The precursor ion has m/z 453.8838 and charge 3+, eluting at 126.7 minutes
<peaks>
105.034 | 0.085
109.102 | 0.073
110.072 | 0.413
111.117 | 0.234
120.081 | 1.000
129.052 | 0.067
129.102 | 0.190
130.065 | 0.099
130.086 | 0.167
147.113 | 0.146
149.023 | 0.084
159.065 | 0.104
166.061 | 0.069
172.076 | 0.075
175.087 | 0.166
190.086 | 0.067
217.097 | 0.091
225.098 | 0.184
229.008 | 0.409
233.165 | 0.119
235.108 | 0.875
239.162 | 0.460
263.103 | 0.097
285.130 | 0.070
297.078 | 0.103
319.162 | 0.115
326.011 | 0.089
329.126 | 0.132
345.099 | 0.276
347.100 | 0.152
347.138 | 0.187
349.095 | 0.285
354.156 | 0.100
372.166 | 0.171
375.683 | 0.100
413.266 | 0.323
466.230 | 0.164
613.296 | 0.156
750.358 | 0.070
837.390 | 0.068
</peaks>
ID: DFIFSHFFGDK
Reliability: near certain
Elemental formula: C67H86N14O17; Calculated mass: 1358.6295 Da; Intensity explained: 51%; Bonds covered: 7 of 10; Protein's organism: Homo sapiens; Residues whose order the peaks leave open: D1-F2, I3-F4, G9-D10
Fragment assignments:
147.113  y1
319.162  y3
466.230  y4
613.296  y5
750.358  y6
375.683  y6^2
837.390  y7
263.103  b2
129.102  y1-H2O
130.086  y1-NH3
235.108  a2
225.098  int(SH)
354.156  int(FSH-H2O)
372.166  int(FSH)
110.072  Imm-H
120.081  Imm-F

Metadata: The biological material was derived from Homo sapiens. The sample: material: cells; method: Q Exactive LC-MS/MS. Fragmentation by HCD.